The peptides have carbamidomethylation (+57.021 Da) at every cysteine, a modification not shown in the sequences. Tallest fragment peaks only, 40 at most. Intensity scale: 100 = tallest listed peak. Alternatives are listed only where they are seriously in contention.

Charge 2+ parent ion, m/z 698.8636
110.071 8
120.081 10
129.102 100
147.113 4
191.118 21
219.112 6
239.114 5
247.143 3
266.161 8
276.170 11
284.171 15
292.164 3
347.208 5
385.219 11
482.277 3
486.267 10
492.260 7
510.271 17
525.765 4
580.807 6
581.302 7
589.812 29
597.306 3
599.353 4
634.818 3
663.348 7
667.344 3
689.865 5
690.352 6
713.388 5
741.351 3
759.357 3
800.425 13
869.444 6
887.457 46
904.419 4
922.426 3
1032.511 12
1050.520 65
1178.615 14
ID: AFKYSSNLTTHK [very high, 99%]
Monoisotopic mass: 1395.7147 Da | Explained intensity: 96% | Precursor neutral mass: 1395.713 Da
Matched peaks: 147.113 = y1, 284.171 = y2, 385.219 = y3, 486.267 = y4, 599.353 = y5, 713.388 = y6, 800.425 = y7, 887.457 = y8, 1050.520 = y9, 525.765 = y9++, 1178.615 = y10, 589.812 = y10++, 663.348 = y11++, 219.112 = b2, 347.208 = b3, 510.271 = b4, 597.306 = b5, 129.102 = y1-H2O, 266.161 = y2-H2O, 869.444 = y8-H2O, 1032.511 = y9-H2O, 580.807 = y10-H2O++, 581.302 = y10-NH3++, 492.260 = b4-H2O, 191.118 = a2, 482.277 = a4, 689.865 = precursor-H2O++, 690.352 = precursor-NH3++, 239.114 = internal TH, 276.170 = internal FK, 292.164 = internal KY, 110.071 = immonium H, 120.081 = immonium F

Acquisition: Sample conditions: run type: standard. The technique used to fragment the peptides was HCD. These are synthetic peptides, not a digest.